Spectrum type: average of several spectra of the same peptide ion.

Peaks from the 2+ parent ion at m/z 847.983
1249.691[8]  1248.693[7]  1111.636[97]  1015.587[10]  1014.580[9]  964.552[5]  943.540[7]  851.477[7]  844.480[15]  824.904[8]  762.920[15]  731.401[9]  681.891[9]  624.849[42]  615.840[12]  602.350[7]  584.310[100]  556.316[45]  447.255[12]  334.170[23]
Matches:
- AVYLHPAVLEASVVAR	firm
PTMs: none
Peak assignments:
1249.691[8][y12 M+1]  1248.693[7][y12]  1111.636[97][y11]  1015.587[10][y10 M+1]  1014.580[9][y10]  964.552[5][b9]  943.540[7][y9]  851.477[7][b8]  844.480[15][y8]  824.904[8][?]  762.920[15][y14^2]  731.401[9][y7]  681.891[9][?]  624.849[42][y12^2]  615.840[12][y12-H2O^2]  602.350[7][y6]  584.310[100][b5]  556.316[45][y11^2]  447.255[12][b4]  334.170[23][b3]

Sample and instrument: Source organism: Zea mays. Acquired with CID fragmentation.